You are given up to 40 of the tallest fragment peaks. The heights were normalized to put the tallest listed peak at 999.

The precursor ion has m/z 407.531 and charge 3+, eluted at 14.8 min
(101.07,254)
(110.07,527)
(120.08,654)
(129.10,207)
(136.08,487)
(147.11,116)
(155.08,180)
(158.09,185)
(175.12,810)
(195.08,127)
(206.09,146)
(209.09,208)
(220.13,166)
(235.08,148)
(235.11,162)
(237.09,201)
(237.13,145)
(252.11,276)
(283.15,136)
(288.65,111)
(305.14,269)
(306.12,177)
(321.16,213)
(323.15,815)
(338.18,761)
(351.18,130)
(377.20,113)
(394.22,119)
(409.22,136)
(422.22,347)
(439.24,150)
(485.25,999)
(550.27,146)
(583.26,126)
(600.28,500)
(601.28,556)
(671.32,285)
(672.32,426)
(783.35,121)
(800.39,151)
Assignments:
175.12	y1
338.18	y2
485.25	y3
600.28	y4
671.32	y5
323.15	b3
422.22	b4
550.27	b5
321.16	y2-NH3
305.14	b3-H2O
306.12	b3-NH3
158.09	a2
394.22	a4
237.13	internal HV
252.11	internal NH
351.18	internal NHV
101.07	Q immonium
110.07	H immonium
120.08	F immonium
136.08	Y immonium
Rank 1: ANHVQADFYR
Confidence in the match: 99%
Mods: none
Monoisotopic mass: 1219.5734 Da
Matched intensity: 69%
Cleavages seen: 7 of 9
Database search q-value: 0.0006
Organism: Homo sapiens
Precursor neutral mass: 1219.571 Da

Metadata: Biological source: Homo sapiens. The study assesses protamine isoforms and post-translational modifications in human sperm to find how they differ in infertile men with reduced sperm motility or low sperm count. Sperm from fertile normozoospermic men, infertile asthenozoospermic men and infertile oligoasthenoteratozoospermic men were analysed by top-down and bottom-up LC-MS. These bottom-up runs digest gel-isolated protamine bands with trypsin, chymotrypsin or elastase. Recorded for this sample: material: sperm; extract: acid-extracted protamines, gel bands of protamine 1 and 2. Digest: trypsin. Acquisition instrument: Orbitrap Fusion Lumos.